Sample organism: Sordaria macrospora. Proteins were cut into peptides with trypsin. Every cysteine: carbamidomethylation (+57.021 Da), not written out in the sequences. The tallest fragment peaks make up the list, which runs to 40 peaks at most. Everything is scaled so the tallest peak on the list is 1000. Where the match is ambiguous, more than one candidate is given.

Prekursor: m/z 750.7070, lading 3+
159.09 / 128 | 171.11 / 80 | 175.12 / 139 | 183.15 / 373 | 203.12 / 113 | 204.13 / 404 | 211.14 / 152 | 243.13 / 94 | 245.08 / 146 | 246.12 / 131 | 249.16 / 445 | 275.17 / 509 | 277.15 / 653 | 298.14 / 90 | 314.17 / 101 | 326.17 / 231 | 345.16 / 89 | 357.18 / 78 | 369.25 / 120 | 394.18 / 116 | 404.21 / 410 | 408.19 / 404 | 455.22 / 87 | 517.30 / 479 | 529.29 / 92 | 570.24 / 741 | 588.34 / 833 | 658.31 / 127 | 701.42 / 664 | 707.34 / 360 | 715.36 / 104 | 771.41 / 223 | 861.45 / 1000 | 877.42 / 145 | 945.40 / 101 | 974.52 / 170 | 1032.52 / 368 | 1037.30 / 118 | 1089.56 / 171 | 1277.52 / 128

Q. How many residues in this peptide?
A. A total of 20 residues.

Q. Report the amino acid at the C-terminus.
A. Lysine, written K.

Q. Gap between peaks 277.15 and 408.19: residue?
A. With a residue mass of 131.04, methionine (M) matches the gap of 131.04.

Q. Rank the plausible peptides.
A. LYMVAEPLDEDLCLAIEAGK
Estimated probability: 99%
Alternative assignments: none

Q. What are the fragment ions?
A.
171.11,int. VA
183.15,int. PL-28
204.13,y2
211.14,int. PL
243.13,int. IE
245.08,int. DE
249.16,a2
275.17,y3
277.15,b2
298.14,int. AEP
314.17,int. AIE
326.17,int. PLD
345.16,int. CLA
394.18,int. YMV
404.21,y4
408.19,b3
455.22,int. EPLD
517.30,y5
570.24,int. PLDED
588.34,y6
658.31,y12-18^2+
701.42,y7
707.34,b6
861.45,y8
974.52,y9
1089.56,y10

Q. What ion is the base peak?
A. m/z 861.45 is assigned as y8, that is, the last 8 residues (CLAIEAGK), charge 1+.

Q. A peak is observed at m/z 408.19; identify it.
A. m/z 408.19 represents b3, namely the first 3 residues (LYM), charge 1+.